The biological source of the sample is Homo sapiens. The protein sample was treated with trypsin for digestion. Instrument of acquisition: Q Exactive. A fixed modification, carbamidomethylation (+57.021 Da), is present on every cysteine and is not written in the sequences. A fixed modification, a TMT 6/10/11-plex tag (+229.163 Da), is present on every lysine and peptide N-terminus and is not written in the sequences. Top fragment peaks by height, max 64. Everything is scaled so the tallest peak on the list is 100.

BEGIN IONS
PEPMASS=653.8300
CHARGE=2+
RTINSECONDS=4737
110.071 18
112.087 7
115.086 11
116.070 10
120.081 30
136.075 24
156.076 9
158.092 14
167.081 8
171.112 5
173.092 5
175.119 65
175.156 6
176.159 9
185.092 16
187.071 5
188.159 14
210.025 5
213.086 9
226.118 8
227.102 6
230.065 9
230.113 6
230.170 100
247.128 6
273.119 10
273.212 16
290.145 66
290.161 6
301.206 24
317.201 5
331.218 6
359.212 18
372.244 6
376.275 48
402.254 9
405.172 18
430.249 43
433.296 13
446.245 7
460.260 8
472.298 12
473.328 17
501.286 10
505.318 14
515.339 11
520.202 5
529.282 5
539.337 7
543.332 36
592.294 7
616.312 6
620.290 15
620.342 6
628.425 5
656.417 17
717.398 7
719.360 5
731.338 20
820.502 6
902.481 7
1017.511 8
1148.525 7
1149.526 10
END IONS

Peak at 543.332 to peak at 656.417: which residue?
Delta = 113.085; match: leucine or isoleucine (L/I) (residue mass 113.084).

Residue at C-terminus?
Arginine, symbol R.

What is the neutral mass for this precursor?
Take the m/z, subtract 1.00728, multiply what remains by 2, and you get 1305.645 Da.

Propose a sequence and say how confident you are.
AELIMDDDR, 0.99

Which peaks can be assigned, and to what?
112.087 R-NH3 immonium
158.092 y1-NH3
175.119 y1
230.170 intact tag
273.119 y2-NH3
273.212 a1
290.145 y2
301.206 b1
402.254 a2
405.172 y3
430.249 b2
515.339 a3
520.202 y4
543.332 b3
628.425 a4
656.417 b4
902.481 b6
1017.511 b7

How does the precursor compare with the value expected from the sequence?
The calculated m/z equals 653.8292; accordingly, the error equals +1.3 ppm.